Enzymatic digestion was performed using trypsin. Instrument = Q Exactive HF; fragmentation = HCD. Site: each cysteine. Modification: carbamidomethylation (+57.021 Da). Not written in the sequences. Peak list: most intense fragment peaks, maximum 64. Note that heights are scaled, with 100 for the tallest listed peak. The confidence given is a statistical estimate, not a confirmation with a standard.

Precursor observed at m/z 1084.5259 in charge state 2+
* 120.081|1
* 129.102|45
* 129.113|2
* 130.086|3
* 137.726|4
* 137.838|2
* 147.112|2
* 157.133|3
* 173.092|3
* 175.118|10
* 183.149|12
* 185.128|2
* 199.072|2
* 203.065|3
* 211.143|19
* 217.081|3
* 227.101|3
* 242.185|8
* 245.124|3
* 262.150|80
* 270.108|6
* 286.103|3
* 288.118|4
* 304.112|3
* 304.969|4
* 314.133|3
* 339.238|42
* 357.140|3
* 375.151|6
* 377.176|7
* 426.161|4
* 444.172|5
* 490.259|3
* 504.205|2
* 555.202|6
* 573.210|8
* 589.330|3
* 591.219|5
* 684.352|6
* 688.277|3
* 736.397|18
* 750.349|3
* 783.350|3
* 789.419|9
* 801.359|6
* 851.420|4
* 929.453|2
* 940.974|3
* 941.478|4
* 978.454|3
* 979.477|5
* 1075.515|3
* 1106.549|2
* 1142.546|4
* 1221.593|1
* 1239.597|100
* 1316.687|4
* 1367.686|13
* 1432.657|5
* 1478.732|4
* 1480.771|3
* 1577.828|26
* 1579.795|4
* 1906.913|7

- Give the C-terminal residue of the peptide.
  R (arginine).

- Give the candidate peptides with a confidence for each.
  {"ATDSSEPLKPYQDFVIDSR": 0.99}

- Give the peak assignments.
  120.081: F immonium | 129.113: R immonium | 173.092: b2 | 175.118: y1 | 183.149: internal PL-CO | 199.072: internal TD-H2O | 203.065: internal DS | 211.143: internal PL | 217.081: internal TD | 227.101: internal EP | 242.185: internal LK | 245.124: y2-NH3 | 262.150: y2 | 270.108: b3-H2O | 286.103: internal TDS-H2O | 288.118: b3 | 304.112: internal TDS | 314.133: internal SEP | 339.238: internal PLK | 357.140: b4-H2O | 375.151: b4 | 377.176: y3 | 444.172: b5-H2O | 490.259: y4 | 504.205: internal PYQD | 573.210: b6-H2O | 589.330: y5 | 591.219: b6 | 684.352: y11^2 | 688.277: b7 | 736.397: y6 | 783.350: b8-H2O | 789.419: y13^2 | 801.359: b8 | 851.420: y7 | 929.453: b9 | 940.974: y16^2 | 941.478: y16^2 M+1 | 979.477: y8 | 1075.515: precursor-H2O^2 | 1142.546: y9 | 1221.593: y10-H2O | 1239.597: y10 | 1367.686: y11 | 1432.657: b13 | 1480.771: y12 | 1577.828: y13 | 1906.913: b17

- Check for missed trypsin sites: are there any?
  No missed cleavages.

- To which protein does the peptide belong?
  CCA tRNA nucleotidyltransferase 1, mitochondrial (Trnt1, Q8K1J6), residues 336 to 354.

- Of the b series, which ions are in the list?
  b2, b3, b4, b6, b7, b8, b9, b13 and b17.